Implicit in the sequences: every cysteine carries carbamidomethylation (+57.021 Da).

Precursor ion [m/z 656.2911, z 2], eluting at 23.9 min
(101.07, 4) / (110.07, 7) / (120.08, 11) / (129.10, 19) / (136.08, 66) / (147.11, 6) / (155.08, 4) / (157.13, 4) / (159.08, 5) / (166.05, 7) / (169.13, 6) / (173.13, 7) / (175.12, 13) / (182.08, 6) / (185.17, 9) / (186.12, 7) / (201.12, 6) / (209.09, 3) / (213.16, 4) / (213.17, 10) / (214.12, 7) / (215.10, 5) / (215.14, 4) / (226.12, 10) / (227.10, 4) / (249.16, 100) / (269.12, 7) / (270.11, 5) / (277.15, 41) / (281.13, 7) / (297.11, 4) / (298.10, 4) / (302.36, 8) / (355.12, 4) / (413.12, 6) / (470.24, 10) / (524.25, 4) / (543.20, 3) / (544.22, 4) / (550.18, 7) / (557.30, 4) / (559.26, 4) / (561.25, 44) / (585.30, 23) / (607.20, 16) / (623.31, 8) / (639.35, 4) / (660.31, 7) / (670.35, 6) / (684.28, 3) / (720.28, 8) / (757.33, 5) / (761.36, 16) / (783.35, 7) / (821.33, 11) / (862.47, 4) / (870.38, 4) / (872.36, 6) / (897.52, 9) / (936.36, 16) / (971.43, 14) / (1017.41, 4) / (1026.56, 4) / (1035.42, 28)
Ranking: {"YIVDTLGHCSM(ox)": "confident, 99%"}
Molecular formula: C55H86N14O19S2
Monoisotopic mass: 1310.5635 Da
Precursor mass error: +3.2 ppm
Matched intensity: 53%
Neutral mass: 1310.568 Da
Termini: one end was not made by the enzyme
Peak identities:
* 110.07 = immonium H
* 136.08 = immonium Y
* 166.05 = y1
* 185.17 = IV-CO internal
* 213.16 = IV internal
* 215.10 = VD internal
* 215.14 = TL internal
* 249.16 = a2
* 277.15 = b2
* 298.10 = HC internal
* 355.12 = GHC internal
* 413.12 = y3
* 543.20 = y5-CH4SO
* 550.18 = y4
* 607.20 = y5
* 720.28 = y6
* 757.33 = y7-CH4SO
* 821.33 = y7
* 872.36 = y8-CH4SO
* 936.36 = y8
* 971.43 = y9-CH4SO
* 1017.41 = y9-H2O
* 1035.42 = y9

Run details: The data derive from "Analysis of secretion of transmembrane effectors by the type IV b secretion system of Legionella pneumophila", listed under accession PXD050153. Derived from Legionella pneumophila. The sample was digested using trypsin. Data were collected with HCD fragmentation on Q Exactive.